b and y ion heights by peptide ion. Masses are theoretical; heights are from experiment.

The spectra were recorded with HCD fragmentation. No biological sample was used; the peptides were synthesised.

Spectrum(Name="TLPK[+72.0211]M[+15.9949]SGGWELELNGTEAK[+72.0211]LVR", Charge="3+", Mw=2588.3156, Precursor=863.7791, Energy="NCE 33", mz=np.array([175.119, 215.139, 274.187, 387.271, 512.308, 587.388, 588.274, 658.425, 659.343, 787.467, 822.901, 860.418, 888.515, 945.536, 1046.498, 1059.579, 1172.663, 1175.540, 1301.706, 1414.790, 1417.667]), height=np.array([66, 41, 21, 29, 6, 24, 6, 43, 5, 44, 5, 11, 31, 90, 25, 100, 42, 30, 23, 11, 8]), label=["y1", "b2", "y2", "y3", "b4", "y4", "b10^2", "y5", "b5", "y6", "b14^2", "b8", "y7", "y8", "b9", "y9", "y10", "b10", "y11", "y12", "b12"])

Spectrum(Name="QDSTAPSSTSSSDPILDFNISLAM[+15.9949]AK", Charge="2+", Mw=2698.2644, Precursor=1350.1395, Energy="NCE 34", mz=np.array([147.113, 218.150, 244.093, 365.185, 436.222, 549.307, 636.339, 749.423, 863.466, 1448.782]), height=np.array([24, 36, 36, 47, 47, 40, 100, 33, 35, 44]), label=["y1", "y2", "b2", "y3", "y4", "y5", "y6", "y7", "y8", "y13"])

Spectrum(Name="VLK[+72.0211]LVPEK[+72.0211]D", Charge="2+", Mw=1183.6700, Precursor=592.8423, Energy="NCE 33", mz=np.array([134.045, 213.160, 330.166, 334.161, 413.276, 463.203, 526.360, 560.256, 625.428, 659.325, 851.524]), height=np.array([3, 6, 5, 64, 100, 4, 47, 61, 24, 5, 1]), label=["y1", "b2", "y5^2", "y2", "b3", "y3", "b4", "y4", "b5", "y5", "b7"])

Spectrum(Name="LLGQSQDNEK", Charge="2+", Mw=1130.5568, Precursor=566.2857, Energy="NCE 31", mz=np.array([147.113, 227.175, 276.155, 284.197, 390.198, 412.255, 424.691, 453.202, 499.287, 505.225, 509.744, 633.284, 720.316, 848.374, 905.396, 1018.480]), height=np.array([14, 45, 1, 3, 12, 5, 1, 3, 1, 9, 11, 7, 38, 6, 100, 11]), label=["y1", "b2", "y2", "b3", "y3", "b4", "y7^2", "y8^2", "b5", "y4", "y9^2", "y5", "y6", "y7", "y8", "y9"])

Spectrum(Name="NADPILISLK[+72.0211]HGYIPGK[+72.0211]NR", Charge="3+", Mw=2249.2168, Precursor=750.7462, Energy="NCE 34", mz=np.array([175.119, 186.087, 289.162, 301.114, 322.180, 398.167, 546.299, 557.294, 643.352, 657.352, 713.894, 756.436, 757.410, 813.952, 870.494, 919.500, 927.036, 975.562, 976.521, 1033.076, 1113.580, 1313.696, 1426.780, 1513.812, 1626.896]), height=np.array([28, 63, 3, 22, 5, 7, 6, 16, 100, 6, 7, 19, 19, 19, 26, 12, 3, 24, 57, 5, 67, 27, 6, 26, 13]), label=["y1", "b2", "y2", "b3", "y5^2", "b4", "y4", "y9^2", "y5", "y10^2", "y11^2", "y6", "y12^2", "y13^2", "y14^2", "y7", "y15^2", "y16^2", "y8", "y17^2", "y9", "y10", "y11", "y12", "y13"])

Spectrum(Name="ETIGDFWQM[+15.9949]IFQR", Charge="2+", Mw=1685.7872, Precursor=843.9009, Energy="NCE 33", mz=np.array([175.119, 231.098, 303.178, 344.182, 401.203, 450.246, 512.755, 516.230, 563.330, 586.289, 710.365, 838.424, 977.436, 1024.503, 1124.472, 1171.572, 1237.556, 1286.599, 1343.620, 1456.704]), height=np.array([66, 52, 48, 4, 3, 100, 6, 9, 44, 6, 50, 96, 8, 85, 4, 39, 5, 24, 81, 13]), label=["y1", "b2", "y2", "b3", "b4", "y3", "y7^2", "b5", "y4", "y8^2", "y5", "y6", "b8", "y7", "b9", "y8", "b10", "y9", "y10", "y11"])

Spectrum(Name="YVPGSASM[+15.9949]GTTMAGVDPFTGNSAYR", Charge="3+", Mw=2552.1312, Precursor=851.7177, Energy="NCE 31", mz=np.array([175.119, 263.139, 338.182, 360.192, 409.219, 417.213, 506.746, 667.316, 743.343, 768.363, 809.350, 844.391, 866.371, 872.902, 915.432, 946.419, 967.419, 1012.485, 1025.454, 1068.467, 1127.512, 1146.007, 1270.544, 1283.601, 1354.639]), height=np.array([41, 9, 9, 10, 1, 2, 21, 26, 7, 38, 1, 3, 1, 2, 21, 1, 1, 100, 1, 8, 37, 2, 3, 18, 5]), label=["y1", "b2", "y2", "b3", "y3", "b4", "y9^2", "y6", "y14^2", "y7", "b8", "y16^2", "b9", "y17^2", "y8", "y18^2", "b10", "y9", "y20^2", "b11", "y10", "y23^2", "b13", "y12", "y13"])

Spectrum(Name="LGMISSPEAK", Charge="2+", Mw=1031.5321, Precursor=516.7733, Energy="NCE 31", mz=np.array([147.113, 171.113, 218.150, 302.153, 347.193, 444.245, 460.231, 502.269, 531.277, 618.309, 731.393, 862.434, 919.455]), height=np.array([25, 29, 16, 37, 21, 20, 10, 6, 6, 100, 66, 17, 32]), label=["y1", "b2", "y2", "b3", "y3", "y4", "y9^2", "b5", "y5", "y6", "y7", "y8", "y9"])

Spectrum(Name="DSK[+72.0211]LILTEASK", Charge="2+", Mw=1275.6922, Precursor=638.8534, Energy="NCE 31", mz=np.array([147.113, 203.066, 234.145, 305.182, 403.182, 434.225, 516.266, 535.272, 537.824, 629.350, 648.356, 761.440, 843.482, 874.524, 972.525, 1043.562, 1074.641]), height=np.array([17, 16, 14, 22, 100, 8, 25, 37, 6, 3, 45, 55, 1, 48, 3, 1, 9]), label=["y1", "b2", "y2", "y3", "b3", "y4", "b4", "y5", "y9^2", "b5", "y6", "y7", "b7", "y8", "b8", "b9", "y9"])

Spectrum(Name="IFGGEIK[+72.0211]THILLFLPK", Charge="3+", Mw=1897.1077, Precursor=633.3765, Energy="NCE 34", mz=np.array([147.113, 244.166, 261.160, 318.181, 357.250, 490.818, 504.245, 504.318, 528.280, 541.342, 584.822, 617.402, 641.400, 697.942, 730.486, 790.974, 819.485, 843.570, 893.019, 980.629, 1055.552, 1081.677, 1168.636, 1281.720, 1394.804, 1541.873]), height=np.array([15, 100, 14, 3, 12, 2, 2, 6, 3, 3, 2, 7, 5, 3, 6, 6, 22, 5, 6, 10, 6, 15, 7, 20, 14, 5]), label=["y1", "y2", "b2", "b3", "y3", "y8^2", "b5", "y4", "b9^2", "y9^2", "b10^2", "y5", "y10^2", "y11^2", "y6", "y13^2", "y14^2", "y7", "y15^2", "y8", "b9", "y9", "b10", "b11", "b12", "b13"])